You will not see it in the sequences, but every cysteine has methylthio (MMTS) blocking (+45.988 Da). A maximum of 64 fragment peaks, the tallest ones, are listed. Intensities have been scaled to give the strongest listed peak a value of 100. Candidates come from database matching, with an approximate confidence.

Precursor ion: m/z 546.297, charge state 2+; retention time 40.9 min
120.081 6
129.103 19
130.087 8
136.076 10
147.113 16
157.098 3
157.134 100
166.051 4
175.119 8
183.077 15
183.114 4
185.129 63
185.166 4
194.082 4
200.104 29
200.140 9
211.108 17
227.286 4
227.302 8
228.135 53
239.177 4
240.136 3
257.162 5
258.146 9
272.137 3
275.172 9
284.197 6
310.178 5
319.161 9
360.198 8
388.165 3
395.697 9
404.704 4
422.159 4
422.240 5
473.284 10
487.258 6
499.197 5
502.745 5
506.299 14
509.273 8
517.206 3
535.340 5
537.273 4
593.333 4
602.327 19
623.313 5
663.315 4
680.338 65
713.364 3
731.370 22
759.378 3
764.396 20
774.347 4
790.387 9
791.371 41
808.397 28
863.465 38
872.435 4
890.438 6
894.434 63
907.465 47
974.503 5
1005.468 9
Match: AIVQGNSFQK, probability 99%
Mods: none | Molecular formula: C48H78N14O15 | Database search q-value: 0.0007 | Order not fixed by the main ion series: A1-I2
Ions assigned: {"157.134": "a2", "680.338": "y6", "185.129": "b2", "228.135": "internal VQ", "907.465": "y8", "791.371": "y7-NH3", "808.397": "y7", "129.103": "y1-H2O", "147.113": "y1", "258.146": "y2-NH3", "275.172": "y2", "395.697": "y7-H2O 2+", "790.387": "y7-H2O", "200.140": "internal VQ-CO", "130.087": "y1-NH3", "509.273": "y4", "284.197": "b3", "120.081": "F immonium", "890.438": "y8-NH3", "422.240": "y3", "623.313": "y5", "257.162": "y2-H2O", "404.704": "y7 2+", "663.315": "y6-NH3"}

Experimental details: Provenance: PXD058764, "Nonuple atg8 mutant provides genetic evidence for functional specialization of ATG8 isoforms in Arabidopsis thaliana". Sample origin: Arabidopsis thaliana. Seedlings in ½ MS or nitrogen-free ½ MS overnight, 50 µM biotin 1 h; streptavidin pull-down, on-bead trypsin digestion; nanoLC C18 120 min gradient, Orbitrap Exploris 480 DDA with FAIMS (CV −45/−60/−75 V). Conditions of this sample: strain: Col-0; material: seedlings, 7-day-old; extract: streptavidin pull-down of biotinylated proteins, on-bead trypsin digest. Proteins were cut into peptides with trypsin. Instrument: Orbitrap Exploris 480, HCD.